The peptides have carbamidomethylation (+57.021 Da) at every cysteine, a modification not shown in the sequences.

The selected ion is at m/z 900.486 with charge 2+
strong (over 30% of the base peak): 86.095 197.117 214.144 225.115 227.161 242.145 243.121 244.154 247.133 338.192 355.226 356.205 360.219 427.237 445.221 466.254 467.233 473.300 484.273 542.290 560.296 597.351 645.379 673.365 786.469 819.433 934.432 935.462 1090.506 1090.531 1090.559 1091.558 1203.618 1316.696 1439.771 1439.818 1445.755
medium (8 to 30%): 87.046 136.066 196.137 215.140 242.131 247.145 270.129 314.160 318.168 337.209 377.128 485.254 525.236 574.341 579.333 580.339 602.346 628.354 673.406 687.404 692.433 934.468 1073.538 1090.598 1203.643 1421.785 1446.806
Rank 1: QILELIGVDFNLNSPK
Estimated probability: 0.90
Modifications: none; Theoretical neutral mass: 1798.9829 Da; Protein: DNA polymerase I (polA, P56105); Protein's organism: Helicobacter pylori
Interpreted peaks: 86.095 is L/I immonium; 242.145 is b2; 355.226 is b3; 427.237 is y4-H2O; 484.273 is b4; 580.339 is b5-NH3; 597.351 is b5; 692.433 is b6-H2O; 819.433 is y7; 934.468 is y8; 1073.538 is y10-NH3; 1090.559 is y10; 1203.643 is y11; 1316.696 is y12; 1445.755 is y13

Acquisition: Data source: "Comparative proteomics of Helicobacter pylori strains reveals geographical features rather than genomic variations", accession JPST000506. The sample: organism: Helicobacter pylori. The proteins had been digested by trypsin.